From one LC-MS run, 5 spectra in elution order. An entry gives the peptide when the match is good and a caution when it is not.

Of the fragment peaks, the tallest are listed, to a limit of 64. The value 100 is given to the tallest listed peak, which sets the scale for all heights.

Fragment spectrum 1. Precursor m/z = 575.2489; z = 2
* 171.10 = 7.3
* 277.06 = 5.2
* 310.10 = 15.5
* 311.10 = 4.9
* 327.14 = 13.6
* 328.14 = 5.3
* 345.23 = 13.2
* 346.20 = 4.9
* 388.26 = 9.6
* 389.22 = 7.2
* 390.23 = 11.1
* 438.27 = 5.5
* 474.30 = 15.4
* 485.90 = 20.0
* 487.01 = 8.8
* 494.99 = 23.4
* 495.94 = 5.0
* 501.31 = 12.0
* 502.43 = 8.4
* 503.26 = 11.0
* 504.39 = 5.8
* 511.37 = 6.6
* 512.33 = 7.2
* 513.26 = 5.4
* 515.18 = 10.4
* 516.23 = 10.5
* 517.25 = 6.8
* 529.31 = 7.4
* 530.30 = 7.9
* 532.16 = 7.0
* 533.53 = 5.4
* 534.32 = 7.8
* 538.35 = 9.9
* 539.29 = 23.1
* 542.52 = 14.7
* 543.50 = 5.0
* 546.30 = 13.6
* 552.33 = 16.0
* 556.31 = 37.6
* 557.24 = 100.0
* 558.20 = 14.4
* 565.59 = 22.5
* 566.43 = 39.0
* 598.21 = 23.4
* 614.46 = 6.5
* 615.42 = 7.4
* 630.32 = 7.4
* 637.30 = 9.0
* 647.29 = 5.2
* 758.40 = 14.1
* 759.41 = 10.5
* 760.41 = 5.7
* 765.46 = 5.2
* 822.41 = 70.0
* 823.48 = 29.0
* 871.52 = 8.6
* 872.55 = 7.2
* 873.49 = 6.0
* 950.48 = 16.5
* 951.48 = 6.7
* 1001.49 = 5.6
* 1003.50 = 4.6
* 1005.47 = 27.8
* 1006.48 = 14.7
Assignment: TSSYLC(cam)QYQ
Estimated confidence: secure
Could also be: none found
Marked peaks:
- 171.10: b2-18
- 310.10: y2
- 438.27: y3
- 534.32: b5-18
- 552.33: b5
- 566.43: precursor-18(2+)
- 598.21: y4
- 822.41: b7-18
- 823.48: b7-18 M+1
- 1003.50: b8

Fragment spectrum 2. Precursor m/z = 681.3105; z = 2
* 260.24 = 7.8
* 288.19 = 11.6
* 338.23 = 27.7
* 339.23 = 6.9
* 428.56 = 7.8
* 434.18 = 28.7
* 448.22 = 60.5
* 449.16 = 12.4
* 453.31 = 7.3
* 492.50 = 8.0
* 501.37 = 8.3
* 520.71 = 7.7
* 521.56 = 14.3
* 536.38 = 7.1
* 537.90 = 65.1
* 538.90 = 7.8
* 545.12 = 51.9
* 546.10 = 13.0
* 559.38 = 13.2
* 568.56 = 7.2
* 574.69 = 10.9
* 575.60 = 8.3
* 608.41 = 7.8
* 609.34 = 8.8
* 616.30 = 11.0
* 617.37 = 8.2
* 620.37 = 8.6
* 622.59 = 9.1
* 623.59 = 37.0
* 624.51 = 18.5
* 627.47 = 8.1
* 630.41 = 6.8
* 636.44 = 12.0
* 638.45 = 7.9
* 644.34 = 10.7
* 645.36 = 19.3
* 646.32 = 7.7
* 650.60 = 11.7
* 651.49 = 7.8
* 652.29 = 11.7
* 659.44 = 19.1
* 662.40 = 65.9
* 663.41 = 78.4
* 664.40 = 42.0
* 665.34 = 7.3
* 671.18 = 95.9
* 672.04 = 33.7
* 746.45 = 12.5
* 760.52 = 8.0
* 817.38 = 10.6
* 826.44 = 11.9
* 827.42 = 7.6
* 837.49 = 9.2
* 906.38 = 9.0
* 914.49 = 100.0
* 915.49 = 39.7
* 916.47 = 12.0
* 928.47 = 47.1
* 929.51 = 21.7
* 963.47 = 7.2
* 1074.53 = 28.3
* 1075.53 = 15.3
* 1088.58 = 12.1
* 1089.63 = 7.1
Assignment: C(pam)LC(cam)PASNPLC(cam)R
Estimated confidence: favoured
Could also be: none found
Marked peaks:
- 260.24: a2
- 288.19: b2
- 448.22: b3 or y3
- 537.90: y9(2+)
- 545.12: b4 or y4
- 616.30: b5
- 659.44: y5
- 746.45: y6
- 817.38: y7 or b7
- 914.49: y8
- 915.49: y8 M+1
- 1074.53: y9
- 1075.53: y9 M+1

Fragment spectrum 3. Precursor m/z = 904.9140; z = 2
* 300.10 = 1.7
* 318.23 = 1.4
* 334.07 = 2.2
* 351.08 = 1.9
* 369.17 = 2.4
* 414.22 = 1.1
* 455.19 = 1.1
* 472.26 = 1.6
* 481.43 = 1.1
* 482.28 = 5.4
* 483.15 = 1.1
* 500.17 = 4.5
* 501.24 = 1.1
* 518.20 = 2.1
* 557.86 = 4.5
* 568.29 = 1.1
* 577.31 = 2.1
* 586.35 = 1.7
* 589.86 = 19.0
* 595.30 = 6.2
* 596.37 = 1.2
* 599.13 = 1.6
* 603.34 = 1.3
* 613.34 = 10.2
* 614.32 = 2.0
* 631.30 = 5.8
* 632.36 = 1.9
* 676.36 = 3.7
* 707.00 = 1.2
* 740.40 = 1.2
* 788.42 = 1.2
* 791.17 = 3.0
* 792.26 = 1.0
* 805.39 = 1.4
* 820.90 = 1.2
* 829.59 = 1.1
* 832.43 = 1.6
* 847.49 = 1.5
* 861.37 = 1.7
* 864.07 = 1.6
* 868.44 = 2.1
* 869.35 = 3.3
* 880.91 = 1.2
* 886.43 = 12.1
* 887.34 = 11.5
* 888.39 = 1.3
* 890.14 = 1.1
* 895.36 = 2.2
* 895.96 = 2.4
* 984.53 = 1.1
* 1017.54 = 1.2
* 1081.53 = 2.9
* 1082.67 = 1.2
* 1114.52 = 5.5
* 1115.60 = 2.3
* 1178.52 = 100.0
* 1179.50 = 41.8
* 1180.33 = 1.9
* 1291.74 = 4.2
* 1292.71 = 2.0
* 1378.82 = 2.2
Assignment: ISETSLPPD(-h2o)M(ox)YEC(cam)LR
Estimated confidence: probable
Could also be: none found
Marked peaks:
- 500.17: b5-18
- 501.24: b5-18 M+1
- 518.20: b5
- 577.31: y4
- 589.86: y9(2+)
- 613.34: b6-18
- 614.32: b6-18 M+1
- 631.30: b6
- 632.36: b6 M+1
- 869.35: y6-18
- 895.96: precursor-18(2+)
- 1081.53: y8
- 1082.67: y8 M+1
- 1178.52: y9
- 1179.50: y9 M+1
- 1291.74: y10
- 1292.71: y10 M+1
- 1378.82: y11

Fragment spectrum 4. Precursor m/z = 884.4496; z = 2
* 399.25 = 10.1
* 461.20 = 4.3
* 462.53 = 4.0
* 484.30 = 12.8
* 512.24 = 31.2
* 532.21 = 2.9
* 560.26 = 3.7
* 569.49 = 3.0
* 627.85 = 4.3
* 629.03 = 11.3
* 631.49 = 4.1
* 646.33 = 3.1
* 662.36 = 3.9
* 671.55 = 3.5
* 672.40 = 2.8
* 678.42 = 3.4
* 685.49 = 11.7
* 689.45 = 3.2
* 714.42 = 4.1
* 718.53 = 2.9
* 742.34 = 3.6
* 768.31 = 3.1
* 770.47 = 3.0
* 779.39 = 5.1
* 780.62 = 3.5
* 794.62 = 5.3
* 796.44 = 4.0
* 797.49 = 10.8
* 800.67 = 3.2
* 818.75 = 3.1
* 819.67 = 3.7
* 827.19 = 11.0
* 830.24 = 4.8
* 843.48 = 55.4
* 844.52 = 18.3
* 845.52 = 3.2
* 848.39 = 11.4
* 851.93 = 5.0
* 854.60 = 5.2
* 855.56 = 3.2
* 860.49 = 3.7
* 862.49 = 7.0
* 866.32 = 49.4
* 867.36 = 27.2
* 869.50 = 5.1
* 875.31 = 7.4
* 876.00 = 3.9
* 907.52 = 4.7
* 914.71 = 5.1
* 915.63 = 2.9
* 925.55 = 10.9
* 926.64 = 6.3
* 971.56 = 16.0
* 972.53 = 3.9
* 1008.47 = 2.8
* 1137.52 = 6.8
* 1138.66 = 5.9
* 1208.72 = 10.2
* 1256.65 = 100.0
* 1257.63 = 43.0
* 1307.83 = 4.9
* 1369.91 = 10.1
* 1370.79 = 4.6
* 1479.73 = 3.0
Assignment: N(deam)GLLLPSTGAPGEVGDNR
Estimated confidence: probable
Could also be: none found
Marked peaks:
- 399.25: b4
- 461.20: y4
- 484.30: a5
- 512.24: b5
- 560.26: y5
- 629.03: y13(2+)
- 678.42: b7-18
- 685.49: y14(2+)
- 689.45: y6
- 797.49: b8
- 827.19: y17(2+)
- 843.48: y8
- 844.52: y8 M+1
- 854.60: b9
- 855.56: b9 M+1
- 907.52: b10-18
- 925.55: b10
- 926.64: b10 M+1
- 971.56: y10
- 972.53: y10 M+1
- 1208.72: b13
- 1256.65: y13
- 1257.63: y13 M+1
- 1307.83: b14
- 1369.91: y14
- 1370.79: y14 M+1
- 1479.73: b16

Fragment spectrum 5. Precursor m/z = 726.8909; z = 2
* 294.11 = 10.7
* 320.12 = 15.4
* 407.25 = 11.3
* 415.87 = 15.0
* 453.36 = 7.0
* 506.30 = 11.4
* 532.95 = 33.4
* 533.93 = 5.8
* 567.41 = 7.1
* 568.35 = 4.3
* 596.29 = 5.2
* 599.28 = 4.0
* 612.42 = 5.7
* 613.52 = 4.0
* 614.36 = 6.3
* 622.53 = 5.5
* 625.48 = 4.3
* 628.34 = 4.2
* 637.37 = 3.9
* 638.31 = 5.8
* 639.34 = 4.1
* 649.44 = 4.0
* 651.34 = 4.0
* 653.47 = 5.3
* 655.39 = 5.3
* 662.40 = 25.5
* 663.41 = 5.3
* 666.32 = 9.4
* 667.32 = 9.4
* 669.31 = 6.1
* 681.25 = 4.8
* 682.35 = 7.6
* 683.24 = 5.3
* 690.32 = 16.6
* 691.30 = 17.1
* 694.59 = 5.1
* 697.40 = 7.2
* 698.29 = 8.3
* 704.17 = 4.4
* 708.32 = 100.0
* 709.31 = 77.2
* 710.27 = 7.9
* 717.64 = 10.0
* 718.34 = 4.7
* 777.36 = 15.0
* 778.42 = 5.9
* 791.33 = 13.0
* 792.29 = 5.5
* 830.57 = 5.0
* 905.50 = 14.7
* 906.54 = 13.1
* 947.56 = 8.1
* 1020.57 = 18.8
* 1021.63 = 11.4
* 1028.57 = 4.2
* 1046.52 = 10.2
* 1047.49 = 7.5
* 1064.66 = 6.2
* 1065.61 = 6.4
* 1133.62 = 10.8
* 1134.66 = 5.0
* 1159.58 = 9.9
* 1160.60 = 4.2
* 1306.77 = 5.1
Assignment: (fo)-YQLDKDGVVLFK
Estimated confidence: favoured
Could also be: none found
Marked peaks:
- 294.11: y2
- 320.12: b2
- 407.25: y3
- 453.36: y8(2+)
- 506.30: y4
- 567.41: y10(2+)
- 662.40: y6
- 663.41: y6 M+1
- 717.64: precursor-18(2+)
- 777.36: y7
- 778.42: y7 M+1
- 791.33: b6
- 792.29: b6 M+1
- 905.50: y8
- 947.56: b8
- 1020.57: y9
- 1021.63: y9 M+1
- 1028.57: b9-18
- 1046.52: b9
- 1047.49: b9 M+1
- 1133.62: y10
- 1134.66: y10 M+1
- 1159.58: b10
- 1160.60: b10 M+1
- 1306.77: b11

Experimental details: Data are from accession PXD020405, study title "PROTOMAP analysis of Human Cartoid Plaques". Sample source (organism): Homo sapiens. 100 µg protein extract separated on 10% SDS-PAGE; each lane cut into 22 bands, in-gel trypsin digestion; label-free LC-MS/MS on LTQ or LTQ Orbitrap Velos. Sample conditions: material: carotid atherosclerotic plaque tissue; clinical group: carotid atherosclerosis; method: SDS-PAGE in-gel tryptic digest, label-free LC-MS/MS; fraction: gel band 9. Digested with trypsin. Ions fragmented via CID. MS2 resolution: low (0.5 m/z tolerance).